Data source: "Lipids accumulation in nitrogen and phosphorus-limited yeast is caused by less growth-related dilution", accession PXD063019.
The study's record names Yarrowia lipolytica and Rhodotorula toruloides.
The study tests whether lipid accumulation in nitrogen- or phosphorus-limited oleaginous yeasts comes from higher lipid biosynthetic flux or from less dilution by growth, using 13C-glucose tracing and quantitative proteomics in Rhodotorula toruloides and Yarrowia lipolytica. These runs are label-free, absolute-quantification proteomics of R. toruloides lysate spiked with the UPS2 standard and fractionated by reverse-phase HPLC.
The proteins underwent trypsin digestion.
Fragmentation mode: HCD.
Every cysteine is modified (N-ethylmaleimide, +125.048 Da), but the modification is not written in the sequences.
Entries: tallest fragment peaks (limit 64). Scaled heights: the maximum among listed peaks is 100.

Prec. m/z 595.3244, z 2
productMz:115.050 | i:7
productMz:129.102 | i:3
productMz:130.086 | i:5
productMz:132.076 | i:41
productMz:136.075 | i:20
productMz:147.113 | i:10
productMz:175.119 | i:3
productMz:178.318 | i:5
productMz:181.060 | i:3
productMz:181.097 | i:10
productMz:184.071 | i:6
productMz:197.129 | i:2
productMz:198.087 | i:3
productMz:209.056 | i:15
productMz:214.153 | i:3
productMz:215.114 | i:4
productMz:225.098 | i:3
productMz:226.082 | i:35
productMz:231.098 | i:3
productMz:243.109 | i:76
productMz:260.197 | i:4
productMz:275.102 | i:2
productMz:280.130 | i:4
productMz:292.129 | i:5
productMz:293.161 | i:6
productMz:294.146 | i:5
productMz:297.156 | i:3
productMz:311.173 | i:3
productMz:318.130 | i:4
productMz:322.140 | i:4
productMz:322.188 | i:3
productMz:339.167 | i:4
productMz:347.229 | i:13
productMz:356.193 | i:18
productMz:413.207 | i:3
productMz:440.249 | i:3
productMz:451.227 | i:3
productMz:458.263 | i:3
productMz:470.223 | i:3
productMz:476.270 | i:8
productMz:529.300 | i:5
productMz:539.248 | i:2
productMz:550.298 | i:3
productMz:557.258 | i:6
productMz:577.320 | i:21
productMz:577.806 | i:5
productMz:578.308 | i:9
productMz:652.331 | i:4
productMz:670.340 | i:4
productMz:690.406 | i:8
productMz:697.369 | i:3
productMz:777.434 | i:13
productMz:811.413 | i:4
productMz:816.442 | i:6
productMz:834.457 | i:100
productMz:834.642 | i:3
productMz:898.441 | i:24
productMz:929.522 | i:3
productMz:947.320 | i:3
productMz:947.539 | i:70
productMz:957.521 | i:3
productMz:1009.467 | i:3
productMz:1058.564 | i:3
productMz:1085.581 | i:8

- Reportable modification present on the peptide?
  None.

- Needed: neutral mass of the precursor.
  That works out to 1188.634 Da: (m/z − 1.00728) × 2.

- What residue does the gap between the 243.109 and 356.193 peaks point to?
  The difference is 113.084, which corresponds to leucine or isoleucine (L/I), residue mass 113.084.

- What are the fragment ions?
  129.102 y1-H2O, 130.086 y1-NH3, 147.113 y1, 215.114 a2, 225.098 b2-H2O, 226.082 b2-NH3, 231.098 internal-TE, 243.109 b2, 260.197 y2, 318.130 internal-TES, 339.167 b3-NH3, 347.229 y3, 356.193 b3, 458.263 y4-H2O, 476.270 y4, 529.300 y10-H2O^2, 577.320 y5, 690.406 y6, 777.434 y7, 816.442 y8-H2O, 834.457 y8, 929.522 y9-H2O, 947.539 y9, 1058.564 y10-NH3

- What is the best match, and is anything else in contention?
  NQIGSITESIK
ID confidence: 99%

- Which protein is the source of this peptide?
  phosphopyruvate hydratase (AAT19DRAFT_9037, A0A2T0AIZ8, Rhodotorula toruloides), residues 374 to 384; number of other genes with the same peptide: 3.

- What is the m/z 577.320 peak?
  The signal at m/z 577.320 is annotated y5: the last 5 residues (TESIK), charge 1+.

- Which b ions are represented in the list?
  b2 and b3.

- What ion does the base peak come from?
  At m/z 834.457: y8, corresponding to the last 8 residues (GSITESIK), charge 1+.